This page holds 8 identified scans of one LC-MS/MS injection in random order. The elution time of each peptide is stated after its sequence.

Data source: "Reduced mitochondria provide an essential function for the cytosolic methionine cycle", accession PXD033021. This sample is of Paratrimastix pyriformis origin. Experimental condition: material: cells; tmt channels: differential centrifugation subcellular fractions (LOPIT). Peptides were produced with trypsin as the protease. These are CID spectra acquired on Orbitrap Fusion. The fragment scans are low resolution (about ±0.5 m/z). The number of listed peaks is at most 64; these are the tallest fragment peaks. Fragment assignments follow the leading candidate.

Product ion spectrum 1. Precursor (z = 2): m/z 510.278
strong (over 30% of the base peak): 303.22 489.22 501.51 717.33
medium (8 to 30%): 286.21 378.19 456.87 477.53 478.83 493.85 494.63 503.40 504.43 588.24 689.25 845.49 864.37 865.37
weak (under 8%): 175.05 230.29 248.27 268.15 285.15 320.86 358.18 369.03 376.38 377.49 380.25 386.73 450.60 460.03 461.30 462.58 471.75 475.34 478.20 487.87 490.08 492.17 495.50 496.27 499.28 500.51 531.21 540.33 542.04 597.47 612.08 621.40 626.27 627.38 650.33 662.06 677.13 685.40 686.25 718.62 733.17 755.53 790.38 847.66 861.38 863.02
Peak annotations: y1 +R 175.05; y2 +Q 303.22; y4 +VE 531.21; b2 +[TMT6plex]-GA 358.18; b3 +M 489.22; b4 +V 588.24; b5 +E 717.33; b6 +Q 845.49; y2-H2O 285.15; y2-NH3 286.21; a3 461.30; a5 689.25; p-H2O++ 501.51; b3 isotope 490.08
Assignment: [TMT6plex]-GAMVEQR 99%
tR = 40.0 min

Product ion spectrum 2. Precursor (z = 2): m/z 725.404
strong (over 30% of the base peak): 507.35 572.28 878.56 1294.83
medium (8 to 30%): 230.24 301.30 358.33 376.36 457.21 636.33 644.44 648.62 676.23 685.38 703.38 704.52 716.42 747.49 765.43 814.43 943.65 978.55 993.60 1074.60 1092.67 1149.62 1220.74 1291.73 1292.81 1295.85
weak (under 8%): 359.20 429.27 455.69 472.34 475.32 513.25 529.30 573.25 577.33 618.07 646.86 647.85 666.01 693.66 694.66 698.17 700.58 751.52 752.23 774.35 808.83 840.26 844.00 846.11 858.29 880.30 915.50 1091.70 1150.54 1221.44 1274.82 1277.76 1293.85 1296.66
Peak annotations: y1 +K[TMT6plex] 376.36; y2 +M 507.35; y3 +E 636.33; y4 +E 765.43; y5 +I 878.56; y6 +D 993.60; y7 +V 1092.67; y8 +G 1149.62; b1 +[TMT6plex]-A 301.30; b3 +GV 457.21; b4 +D 572.28; b5 +I 685.38; b6 +E 814.43; b7 +E 943.65; b8 +M 1074.60; y4-H2O 747.49; a3 429.27; a7 915.50; b2 or y1-H2O 358.33; p-H2O++ 716.42; b4 isotope 573.25; y8 isotope 1150.54
Assignment: [TMT6plex]-AGVDIEEMK[TMT6plex] 99%
tR = 90.8 min

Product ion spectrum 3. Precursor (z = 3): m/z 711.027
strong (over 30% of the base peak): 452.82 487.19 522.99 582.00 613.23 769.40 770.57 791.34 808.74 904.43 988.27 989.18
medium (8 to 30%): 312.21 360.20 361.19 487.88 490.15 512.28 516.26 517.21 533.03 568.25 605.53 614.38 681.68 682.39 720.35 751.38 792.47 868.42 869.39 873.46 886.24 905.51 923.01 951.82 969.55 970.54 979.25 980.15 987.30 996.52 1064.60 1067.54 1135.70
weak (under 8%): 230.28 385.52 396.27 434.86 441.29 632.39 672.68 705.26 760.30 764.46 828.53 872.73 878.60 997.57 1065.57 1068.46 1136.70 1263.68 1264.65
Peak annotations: y2 +HR 312.21; y4 +AE 512.28; y5 +T 613.23; y7 +GV 769.40; y8 +V 868.42; y8++ 434.86; y9 +Q 996.52; y10 +A 1067.54; y16++ 886.24; b4 720.35; b5 +A 791.34; b5++ 396.27; b6 +L 904.43; b6++ 452.82; b7 +C[Carbamidomethyl] 1064.60; b8++ +A 568.25; b9 +Q 1263.68; b9++ 632.39; b10++ +V 681.68; b12++ +GV 760.30; b16++ 979.25; y15-H2O++ 828.53; p-H2O+++ 705.26; y7 isotope 770.57; b5 isotope 792.47; b6 isotope 905.51; y9 isotope 997.57; b7 isotope 1065.57; y10 isotope 1068.46; b9 isotope 1264.65
Assignment: [TMT6plex]-MPFDALC[Carbamidomethyl]AQVGVTAEHR 99%
tR = 110.4 min

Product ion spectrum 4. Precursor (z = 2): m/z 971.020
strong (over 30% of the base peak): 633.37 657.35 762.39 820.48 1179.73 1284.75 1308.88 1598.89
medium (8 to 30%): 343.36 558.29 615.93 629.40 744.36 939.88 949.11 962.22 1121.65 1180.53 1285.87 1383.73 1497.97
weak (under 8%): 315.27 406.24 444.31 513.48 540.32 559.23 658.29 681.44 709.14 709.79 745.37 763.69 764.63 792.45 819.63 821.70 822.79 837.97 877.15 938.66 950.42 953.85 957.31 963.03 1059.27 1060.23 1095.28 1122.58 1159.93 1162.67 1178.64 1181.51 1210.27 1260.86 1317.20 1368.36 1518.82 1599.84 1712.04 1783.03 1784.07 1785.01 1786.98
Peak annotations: y5 633.37; y6 +E 762.39; y9 +FPD 1121.65; y10 +Y 1284.75; y11 +V 1383.73; y12 +N 1497.97; y13 +T 1598.89; b1 +[TMT6plex]-I 343.36; b2 +T 444.31; b3 +N 558.29; b4 +V 657.35; b5 +Y 820.48; b8 +FPD 1179.73; b9 +E 1308.88; b11 +PL 1518.82; y3-NH3 406.24; y6-H2O 744.36; b3-H2O 540.32; b6-NH3 950.42; b8-NH3 1162.67; a1 315.27; a4 629.40; a5 792.45; p-H2O++ 962.22; b3 isotope 559.23; b4 isotope 658.29; y9 isotope 1122.58; y10 isotope 1285.87; y13 isotope 1599.84
Assignment: [TMT6plex]-ITNVYFPDEPLTFR 99%
tR = 137.7 min

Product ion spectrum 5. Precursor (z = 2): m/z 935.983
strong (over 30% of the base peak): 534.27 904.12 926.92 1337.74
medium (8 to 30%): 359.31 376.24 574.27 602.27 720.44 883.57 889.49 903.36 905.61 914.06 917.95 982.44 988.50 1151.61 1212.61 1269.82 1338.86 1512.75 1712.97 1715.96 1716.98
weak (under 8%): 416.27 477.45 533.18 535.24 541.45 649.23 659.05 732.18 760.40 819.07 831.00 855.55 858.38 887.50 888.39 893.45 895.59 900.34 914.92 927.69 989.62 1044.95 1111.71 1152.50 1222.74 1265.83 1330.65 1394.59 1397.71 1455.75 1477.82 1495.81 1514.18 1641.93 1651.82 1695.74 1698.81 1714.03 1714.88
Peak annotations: y1 +K[TMT6plex] 376.24; y2 +T 477.45; y3 +G 534.27; y4 +D 649.23; y5 +A 720.44; y6 +Y 883.57; y7 +V 982.44; y8 +E 1111.71; y9 +T 1212.61; y10 +G 1269.82; y11 +W 1455.75; y12 +G 1512.75; b1 +[TMT6plex]-E 359.31; b2 +G 416.27; b3 +W 602.27; b5 +GT 760.40; b6 +E 889.49; b7 +V 988.50; b8 +Y 1151.61; b9 +A 1222.74; b10 +D 1337.74; b11 +G 1394.59; b12-H2O 1477.82; a3 574.27; p-H2O++ 926.92; y3 isotope 535.24; b7 isotope 989.62; b8 isotope 1152.50; b10 isotope 1338.86
Assignment: [TMT6plex]-EGWGTEVYADGTK[TMT6plex] 99%
tR = 92.6 min

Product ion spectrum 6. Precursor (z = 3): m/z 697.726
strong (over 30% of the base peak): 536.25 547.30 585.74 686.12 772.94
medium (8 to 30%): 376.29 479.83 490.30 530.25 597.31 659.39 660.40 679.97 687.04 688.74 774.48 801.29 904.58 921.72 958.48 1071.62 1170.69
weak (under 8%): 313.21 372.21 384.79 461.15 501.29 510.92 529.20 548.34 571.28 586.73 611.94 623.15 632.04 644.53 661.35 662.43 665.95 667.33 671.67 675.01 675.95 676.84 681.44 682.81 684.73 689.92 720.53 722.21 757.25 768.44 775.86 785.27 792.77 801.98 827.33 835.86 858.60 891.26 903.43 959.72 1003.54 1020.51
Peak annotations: y1 +K[TMT6plex] 376.29; y2 +N 490.30; y3 +G 547.30; y4 +L 660.40; y5 +N 774.48; y6 +F 921.72; b2 +[TMT6plex]-AA 372.21; b4 +AQ 571.28; b9 958.48; b9++ 479.83; b10 +L 1071.62; b10++ 536.25; b11 +V 1170.69; b11++ 585.74; b12++ +F 659.39; b14++ +NL 772.94; b15++ +G 801.29; b16++ +N 858.60; y3-NH3 530.25; y6-NH3 904.58; y7-NH3 1003.54; y3 isotope 548.34; y4 isotope 661.35
Assignment: [TMT6plex]-AAAQESGGGLVFNLGNK[TMT6plex] 99%
tR = 108.8 min

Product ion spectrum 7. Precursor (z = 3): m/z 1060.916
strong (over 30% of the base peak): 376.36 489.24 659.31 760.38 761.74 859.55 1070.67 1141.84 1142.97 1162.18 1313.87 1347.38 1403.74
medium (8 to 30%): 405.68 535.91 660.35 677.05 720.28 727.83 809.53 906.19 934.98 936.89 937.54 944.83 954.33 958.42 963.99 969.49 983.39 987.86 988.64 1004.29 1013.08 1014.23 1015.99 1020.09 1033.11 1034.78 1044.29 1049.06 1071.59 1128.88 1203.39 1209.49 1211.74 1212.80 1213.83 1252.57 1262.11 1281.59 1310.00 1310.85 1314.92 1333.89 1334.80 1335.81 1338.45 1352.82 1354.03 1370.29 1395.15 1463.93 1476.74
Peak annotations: y1 +K[TMT6plex] 376.36; y2 +L 489.24; y4 +GI 659.31; y5 +T 760.38; y6 +V 859.55; y10 1334.80; y14++ 906.19; y23++ 1333.89; b8 1070.67; b9 +A 1141.84; b10 +A 1212.80; b11 +T 1313.87; b22++ 1262.11; b12-H2O 1352.82; y4 isotope 660.35; b8 isotope 1071.59; b10 isotope 1213.83; b11 isotope 1314.92; y10 isotope 1335.81
Assignment: [TMT6plex]-LATLVTEIAATGC[Carbamidomethyl]TSQSC[Carbamidomethyl]EVVTGILK[TMT6plex] 99%
tR = 165.0 min

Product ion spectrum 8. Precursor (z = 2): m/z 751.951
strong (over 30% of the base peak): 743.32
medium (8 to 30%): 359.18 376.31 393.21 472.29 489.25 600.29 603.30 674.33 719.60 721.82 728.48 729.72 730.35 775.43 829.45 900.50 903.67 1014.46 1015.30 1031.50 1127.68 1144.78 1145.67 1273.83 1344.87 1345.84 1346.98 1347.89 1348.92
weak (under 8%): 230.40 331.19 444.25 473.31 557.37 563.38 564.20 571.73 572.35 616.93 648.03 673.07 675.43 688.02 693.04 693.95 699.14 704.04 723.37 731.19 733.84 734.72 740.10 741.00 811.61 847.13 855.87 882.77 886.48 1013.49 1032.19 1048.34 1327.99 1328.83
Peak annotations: y1 +K[TMT6plex] 376.31; y2 +L 489.25; y3 +N 603.30; y4 +A 674.33; y5 +T 775.43; y6 +Q 903.67; y7 +Q 1031.50; y8 +L 1144.78; b1 +[TMT6plex]-E 359.18; b2 +L 472.29; b3 +Q 600.29; b4 +Q 728.48; b5 +T 829.45; b6 +A 900.50; b7 +N 1014.46; b8 +L 1127.68; y6-NH3 886.48; y7-H2O 1013.49; b5-H2O 811.61; a1 331.19; a2 444.25; a3 572.35; p-H2O++ 743.32; y4 isotope 675.43; b7 isotope 1015.30; y8 isotope 1145.67
Assignment: [TMT6plex]-ELQQTANLK[TMT6plex] 99%
tR = 73.1 min